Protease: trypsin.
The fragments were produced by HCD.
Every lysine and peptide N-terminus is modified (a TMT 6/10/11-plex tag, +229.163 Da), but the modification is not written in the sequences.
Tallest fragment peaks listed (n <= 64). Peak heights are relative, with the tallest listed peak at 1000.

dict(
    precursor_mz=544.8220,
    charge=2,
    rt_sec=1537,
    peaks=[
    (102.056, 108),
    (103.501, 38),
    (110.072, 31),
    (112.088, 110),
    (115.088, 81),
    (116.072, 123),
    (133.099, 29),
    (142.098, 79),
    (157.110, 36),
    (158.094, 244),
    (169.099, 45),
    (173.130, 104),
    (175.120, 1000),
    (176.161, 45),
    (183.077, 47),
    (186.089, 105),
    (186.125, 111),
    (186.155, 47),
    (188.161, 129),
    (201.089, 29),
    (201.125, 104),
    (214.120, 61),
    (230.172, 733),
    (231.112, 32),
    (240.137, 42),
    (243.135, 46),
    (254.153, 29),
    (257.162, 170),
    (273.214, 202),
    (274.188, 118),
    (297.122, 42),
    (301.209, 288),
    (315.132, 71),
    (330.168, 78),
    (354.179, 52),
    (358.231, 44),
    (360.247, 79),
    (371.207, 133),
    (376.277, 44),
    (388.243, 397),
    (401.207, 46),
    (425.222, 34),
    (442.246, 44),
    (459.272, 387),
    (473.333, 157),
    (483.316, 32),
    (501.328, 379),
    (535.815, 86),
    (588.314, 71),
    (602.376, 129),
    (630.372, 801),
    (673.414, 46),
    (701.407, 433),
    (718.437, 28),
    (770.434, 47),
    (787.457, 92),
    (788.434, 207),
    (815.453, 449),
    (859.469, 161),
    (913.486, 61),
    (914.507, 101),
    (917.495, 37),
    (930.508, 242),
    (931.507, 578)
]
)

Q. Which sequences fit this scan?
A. ASLEANVR
Reliability: almost certain
Lower-ranked matches: nothing close

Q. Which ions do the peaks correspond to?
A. 175.12 y1+, 630.37 b4+, 230.17 intact tag, 815.45 b6+, 701.41 b5+, 388.24 b2+, 459.27 y4+, 501.33 b3+, 301.21 b1+, 158.09 y1-NH3+, 788.43 y7+, 273.21 a1+, 257.16 y2-NH3+, 473.33 a3+, 371.21 y3-NH3+, 602.38 a4+, 274.19 y2+, 186.13 internal-NV-CO, 112.09 imm. R-NH3, 102.06 imm. E, 186.09 internal-AN, 201.13 internal-SL, 173.13 internal-SL-CO, 787.46 a6+, 535.82 prec-H2O++, 360.25 a2+, 330.17 internal-SLE, 588.31 y5+, 315.13 internal-EAN, 214.12 internal-NV, 183.08 internal-EA-H2O, 243.14 internal-LE, 673.41 a5+, 401.21 internal-SLEA, 442.25 y4-NH3+, 297.12 internal-EAN-H2O, 157.11 y1-H2O+, 483.32 b3-H2O+, 201.09 internal-EA

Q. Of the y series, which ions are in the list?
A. y1, y2, y4, y5 and y7.

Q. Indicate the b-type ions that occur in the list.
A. b1, b2, b3, b4, b5 and b6.

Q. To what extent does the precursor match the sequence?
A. Calculated m/z: 544.8167; error: +9.7 ppm.